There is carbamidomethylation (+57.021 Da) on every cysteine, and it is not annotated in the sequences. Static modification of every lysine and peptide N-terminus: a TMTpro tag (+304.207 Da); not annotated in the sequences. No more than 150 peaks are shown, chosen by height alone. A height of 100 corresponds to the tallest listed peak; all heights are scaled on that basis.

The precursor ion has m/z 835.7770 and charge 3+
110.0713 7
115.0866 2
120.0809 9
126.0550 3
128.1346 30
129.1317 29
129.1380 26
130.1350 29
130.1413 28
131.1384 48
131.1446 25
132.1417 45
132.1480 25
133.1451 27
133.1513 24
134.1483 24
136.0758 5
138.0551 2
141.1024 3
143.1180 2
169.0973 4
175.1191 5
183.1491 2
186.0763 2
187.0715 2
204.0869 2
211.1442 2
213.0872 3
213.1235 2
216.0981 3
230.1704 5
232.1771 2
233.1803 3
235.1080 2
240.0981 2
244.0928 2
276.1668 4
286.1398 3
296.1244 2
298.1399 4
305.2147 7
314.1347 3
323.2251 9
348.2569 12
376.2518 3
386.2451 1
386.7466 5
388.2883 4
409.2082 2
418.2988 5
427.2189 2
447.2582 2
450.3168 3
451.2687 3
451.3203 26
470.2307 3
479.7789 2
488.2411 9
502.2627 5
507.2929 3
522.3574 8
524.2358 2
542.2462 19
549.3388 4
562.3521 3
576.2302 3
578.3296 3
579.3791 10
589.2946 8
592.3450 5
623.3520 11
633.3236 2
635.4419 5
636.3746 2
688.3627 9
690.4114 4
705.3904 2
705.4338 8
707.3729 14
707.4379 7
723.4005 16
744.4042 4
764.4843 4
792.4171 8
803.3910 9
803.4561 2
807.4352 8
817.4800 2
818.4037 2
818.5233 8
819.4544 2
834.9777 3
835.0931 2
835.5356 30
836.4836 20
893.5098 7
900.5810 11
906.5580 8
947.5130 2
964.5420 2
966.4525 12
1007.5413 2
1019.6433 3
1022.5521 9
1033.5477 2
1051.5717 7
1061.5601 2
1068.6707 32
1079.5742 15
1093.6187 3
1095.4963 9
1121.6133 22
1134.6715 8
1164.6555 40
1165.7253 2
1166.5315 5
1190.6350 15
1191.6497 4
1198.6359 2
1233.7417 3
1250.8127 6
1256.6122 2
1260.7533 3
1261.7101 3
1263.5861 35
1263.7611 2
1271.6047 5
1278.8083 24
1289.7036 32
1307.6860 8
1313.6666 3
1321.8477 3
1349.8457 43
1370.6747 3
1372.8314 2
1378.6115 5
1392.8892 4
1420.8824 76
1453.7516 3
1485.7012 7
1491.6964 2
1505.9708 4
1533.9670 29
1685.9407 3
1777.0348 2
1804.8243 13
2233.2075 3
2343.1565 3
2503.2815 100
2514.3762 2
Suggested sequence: IMSSIGEGIDFSQEQQK
Match confidence: 90%
Competing matches: n/a
PTMs: only the fixed ones; Elemental formula: C96[13C]14H179N23[15N]4O36S; Precursor mass error: +0.6 ppm; Explained intensity: 35%; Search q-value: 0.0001; Protein match: Ankyrin repeat and sterile alpha motif domain containing 1A (Anks1a, A0A8I6AJG9); Organism: Rattus norvegicus; Observed mass: 2504.309 Da; Order taken from the database: I5-G6, Q13-E14
Marked peaks: tag reporter 131.1384, tag reporter 132.1417, tag reporter 128.1346, tag reporter 130.1350, tag reporter 129.1317, tag reporter 130.1413, tag reporter 133.1451, tag reporter 129.1380, y1 451.3203, tag reporter 131.1446, tag reporter 132.1480, tag reporter 134.1483, tag reporter 133.1513, b4 723.4005, b8 1079.5742, y2 579.3791, imm. F 120.0809, b7 1022.5521, b10 1307.6860, cleaved tag 305.2147, y6 1051.5717, y3 707.4379, b6 893.5098, b1 418.2988, y3-NH3 690.4114, b2 549.3388, y2-NH3 562.3521, y8 1313.6666, y5 964.5420, y5-NH3 947.5130, b3 636.3746, b4-H2O 705.3904, b8-H2O 1061.5601, y7 1198.6359, y4-NH3 819.4544

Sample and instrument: Sample organism: Rattus norvegicus. Experimental condition: material: hippocampus; time: aged (70 weeks old at start); tmt mix: ethanol gavage and water gavage rats; fraction: 3. Enzyme used for proteolysis: trypsin. Instrument of acquisition: Q Exactive HF.